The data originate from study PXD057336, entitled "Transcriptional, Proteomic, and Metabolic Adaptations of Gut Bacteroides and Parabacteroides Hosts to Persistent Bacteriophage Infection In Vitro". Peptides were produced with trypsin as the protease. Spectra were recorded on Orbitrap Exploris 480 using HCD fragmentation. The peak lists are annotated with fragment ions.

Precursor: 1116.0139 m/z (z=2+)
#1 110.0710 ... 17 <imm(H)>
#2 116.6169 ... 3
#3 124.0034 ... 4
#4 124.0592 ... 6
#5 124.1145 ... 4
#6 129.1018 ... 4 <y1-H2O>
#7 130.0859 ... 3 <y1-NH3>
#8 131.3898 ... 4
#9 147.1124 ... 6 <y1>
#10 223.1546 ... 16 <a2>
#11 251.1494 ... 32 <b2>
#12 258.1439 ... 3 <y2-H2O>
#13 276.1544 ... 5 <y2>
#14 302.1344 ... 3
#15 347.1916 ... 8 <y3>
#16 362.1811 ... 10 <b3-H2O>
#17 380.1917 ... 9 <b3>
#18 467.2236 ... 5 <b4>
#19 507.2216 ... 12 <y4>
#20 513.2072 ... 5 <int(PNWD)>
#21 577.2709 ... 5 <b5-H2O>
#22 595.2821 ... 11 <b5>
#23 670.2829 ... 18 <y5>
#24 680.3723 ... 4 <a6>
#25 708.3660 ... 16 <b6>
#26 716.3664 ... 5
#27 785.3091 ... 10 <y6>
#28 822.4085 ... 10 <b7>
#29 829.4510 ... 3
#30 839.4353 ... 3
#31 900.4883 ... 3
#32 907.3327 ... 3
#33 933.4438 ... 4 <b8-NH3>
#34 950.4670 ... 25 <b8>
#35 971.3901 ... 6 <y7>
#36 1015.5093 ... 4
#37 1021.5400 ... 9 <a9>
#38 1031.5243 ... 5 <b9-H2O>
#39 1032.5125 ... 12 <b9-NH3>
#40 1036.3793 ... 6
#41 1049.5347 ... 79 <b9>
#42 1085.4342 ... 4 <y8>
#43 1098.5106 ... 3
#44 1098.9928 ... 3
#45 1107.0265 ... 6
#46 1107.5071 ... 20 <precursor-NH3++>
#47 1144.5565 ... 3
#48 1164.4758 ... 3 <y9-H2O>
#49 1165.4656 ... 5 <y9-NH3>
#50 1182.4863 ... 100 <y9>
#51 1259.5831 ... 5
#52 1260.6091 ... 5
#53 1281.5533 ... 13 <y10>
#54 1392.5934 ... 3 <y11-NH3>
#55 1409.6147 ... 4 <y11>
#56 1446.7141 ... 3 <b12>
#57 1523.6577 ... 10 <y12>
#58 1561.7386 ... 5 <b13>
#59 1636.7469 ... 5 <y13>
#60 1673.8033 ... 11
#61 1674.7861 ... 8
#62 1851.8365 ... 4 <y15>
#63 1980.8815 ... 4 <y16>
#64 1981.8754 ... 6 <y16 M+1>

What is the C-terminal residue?
K (lysine).

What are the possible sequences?
1) HLESQLNQVPNWDYC(+57.02)AEK (firm, 99%)

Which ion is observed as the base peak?
For m/z 1182.4863, the assignment is y9: the last 9 residues (PNWDYCAEK), charge 1+.

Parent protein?
Pyruvate synthase (HMPREF2531_00456, A0A139LU53, Bacteroides intestinalis), residues 769 to 786 (other genes whose proteins hold it: 1).

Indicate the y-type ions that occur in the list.
y1, y2, y3, y4, y5, y6, y7, y8, y9, y10, y11, y12, y13, y15 and y16.

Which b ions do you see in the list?
b2, b3, b4, b5, b6, b7, b8, b9, b12 and b13.